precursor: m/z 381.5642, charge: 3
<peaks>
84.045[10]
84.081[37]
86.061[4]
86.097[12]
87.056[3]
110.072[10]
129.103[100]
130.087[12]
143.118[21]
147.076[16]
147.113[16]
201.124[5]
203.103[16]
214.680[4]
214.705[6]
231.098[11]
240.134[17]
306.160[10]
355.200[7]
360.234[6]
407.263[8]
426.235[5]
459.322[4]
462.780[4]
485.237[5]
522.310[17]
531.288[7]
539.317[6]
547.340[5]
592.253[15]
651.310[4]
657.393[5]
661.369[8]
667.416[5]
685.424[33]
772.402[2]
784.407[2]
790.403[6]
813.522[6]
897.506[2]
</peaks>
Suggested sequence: VTEKPEKALK
Chance of being right: 99%
Chemical formula: C51H91N13O16 | Error: +0.1 ppm | Matched intensity: 60% | Bonds covered: 5 of 9 | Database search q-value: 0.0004 | Neutral mass: 1141.671 Da
Explained peaks:
ion	m/z
y1	147.113
y6	685.424
y7	813.522
y7 2+	407.263
y9 2+	522.310
b2	201.124
y1-H2O	129.103
y1-NH3	130.087
y6-H2O	667.416
y8-H2O 2+	462.780
internal-EKP	355.200
internal-PEKA	426.235
internal-PEKAL	539.317
immonium E-H2O	84.045
immonium K-NH3	84.081
immonium L/I	86.097

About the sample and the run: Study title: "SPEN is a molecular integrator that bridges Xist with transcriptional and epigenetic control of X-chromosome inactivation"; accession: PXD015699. Organism(s): Mus musculus. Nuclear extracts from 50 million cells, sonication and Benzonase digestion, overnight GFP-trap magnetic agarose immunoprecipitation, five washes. Conditions of this sample: material: nuclear extract; extract: GFP-trap immunoprecipitate. Digestion of the proteins employed trypsin. Acquisition details: instrument Q Exactive HF-X, fragmentation HCD.